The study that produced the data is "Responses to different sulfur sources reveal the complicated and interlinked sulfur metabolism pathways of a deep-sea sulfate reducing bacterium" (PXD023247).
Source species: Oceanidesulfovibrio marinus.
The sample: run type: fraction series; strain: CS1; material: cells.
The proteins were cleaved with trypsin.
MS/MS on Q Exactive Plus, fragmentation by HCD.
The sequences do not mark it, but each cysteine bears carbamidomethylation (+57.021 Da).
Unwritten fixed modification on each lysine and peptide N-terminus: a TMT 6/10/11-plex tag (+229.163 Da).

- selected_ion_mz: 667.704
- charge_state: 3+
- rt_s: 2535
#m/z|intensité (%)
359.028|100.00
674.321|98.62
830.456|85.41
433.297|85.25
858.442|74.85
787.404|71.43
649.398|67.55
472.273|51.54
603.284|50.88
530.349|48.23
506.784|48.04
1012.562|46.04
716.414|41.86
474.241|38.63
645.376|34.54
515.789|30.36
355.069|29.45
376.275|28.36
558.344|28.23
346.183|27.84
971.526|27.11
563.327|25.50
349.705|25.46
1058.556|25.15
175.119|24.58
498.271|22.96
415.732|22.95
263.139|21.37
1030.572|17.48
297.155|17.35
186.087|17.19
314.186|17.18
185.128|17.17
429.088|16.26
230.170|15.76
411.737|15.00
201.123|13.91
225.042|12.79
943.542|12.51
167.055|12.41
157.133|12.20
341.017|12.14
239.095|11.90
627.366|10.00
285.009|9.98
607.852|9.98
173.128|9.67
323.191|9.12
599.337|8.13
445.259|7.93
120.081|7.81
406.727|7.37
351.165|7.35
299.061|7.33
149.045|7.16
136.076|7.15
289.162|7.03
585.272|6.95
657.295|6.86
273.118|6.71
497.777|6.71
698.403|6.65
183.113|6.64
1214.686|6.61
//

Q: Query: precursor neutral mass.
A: (m/z − 1.00728) × 3 = 2000.090 Da.

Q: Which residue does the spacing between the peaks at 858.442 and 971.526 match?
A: A residue mass of 113.084, that of leucine or isoleucine (L/I), matches the observed gap of 113.084.

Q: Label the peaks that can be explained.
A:
ion	m/z
y1	175.119
y2	289.162
y3	346.183
y4	474.241
y5	603.284
y6	674.321
y7	787.404
y8	858.442
y9	971.526
y10	1058.556
b2	445.259
b3	558.344
b4	645.376
b5	716.414
b6	830.456
b7	943.542
b8	1030.572
b10	1214.686
y5-H2O	585.272
y6-NH3	657.295
b4-H2O	627.366
b5-H2O	698.403
b8-H2O	1012.562
a3	530.349
internal LA-CO	157.133
internal LS-CO	173.128
internal LS-H2O	183.113
internal LA	185.128
internal AN	186.087
internal LS	201.123
internal SAN	273.118
tag ion	230.170

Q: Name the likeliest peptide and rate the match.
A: TNLSANLSLALAEQGNR
Est. probability: 0.99
Competing matches: none close

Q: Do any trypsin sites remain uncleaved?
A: No, none.

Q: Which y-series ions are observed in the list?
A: y1, y2, y3, y4, y5, y6, y7, y8, y9 and y10.

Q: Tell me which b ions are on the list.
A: b2, b3, b4, b5, b6, b7, b8 and b10.

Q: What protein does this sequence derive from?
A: MinD/ParA family protein (E8L03_12470, A0ABX6NI05), residues 21 to 37 (other genes whose proteins hold it: 1).